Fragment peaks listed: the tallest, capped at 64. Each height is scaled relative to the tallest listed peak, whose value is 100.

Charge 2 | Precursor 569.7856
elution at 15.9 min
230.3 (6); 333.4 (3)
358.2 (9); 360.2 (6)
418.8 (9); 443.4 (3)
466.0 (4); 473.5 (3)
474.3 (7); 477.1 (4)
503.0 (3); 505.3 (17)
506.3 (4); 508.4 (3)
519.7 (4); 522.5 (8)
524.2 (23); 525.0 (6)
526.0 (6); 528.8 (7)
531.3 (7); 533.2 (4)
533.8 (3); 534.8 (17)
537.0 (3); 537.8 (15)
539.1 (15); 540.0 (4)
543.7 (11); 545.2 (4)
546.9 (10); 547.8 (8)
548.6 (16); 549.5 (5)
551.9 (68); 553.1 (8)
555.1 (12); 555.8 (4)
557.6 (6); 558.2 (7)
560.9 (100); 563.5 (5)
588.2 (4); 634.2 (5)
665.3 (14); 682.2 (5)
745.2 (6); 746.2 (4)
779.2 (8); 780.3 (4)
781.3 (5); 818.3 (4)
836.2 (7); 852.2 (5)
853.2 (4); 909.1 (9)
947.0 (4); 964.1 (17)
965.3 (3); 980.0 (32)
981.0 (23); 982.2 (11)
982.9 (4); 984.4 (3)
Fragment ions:
- 358.2: b(2)
- 360.2: y(3)
- 477.1: a(3)
- 505.3: b(3)
- 506.3: b(3) M+1
- 560.9: p-H2O²⁺
- 634.2: y(5)
- 665.3: b(4)
- 779.2: b(5)
- 780.3: b(5) M+1
- 781.3: y(6)
- 818.3: b(6)-H2O
- 836.2: b(6)
- 852.2: y(7)
- 853.2: y(7) M+1
- 964.1: b(7)
- 965.3: b(7) M+1
Proposed sequence: [TMT6plex]-GAFC[Carbamidomethyl]NGQR [near certain, 99%]
Modified residues: a TMT 6/10/11-plex tag on the N-terminus and carbamidomethylation on C4
Chemical formula: C44[13C]4H76N15[15N]O14S
Calculated monoisotopic mass: 1137.5552 Da
Intensity explained: 33%
Species: Homo sapiens
Observed mass: 1137.557 Da

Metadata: Material from Homo sapiens was analysed. Conditions of this sample: run type: fraction series; material: hiPSC-derived pancreatic endocrine cells and adult pancreatic islets (mixed in TMT pool); extract: basic pH reversed-phase peptide fraction. Protease for the digest: trypsin. Mass spectrometer Orbitrap Fusion, fragmentation CID. Fragment tolerance: 0.5 m/z.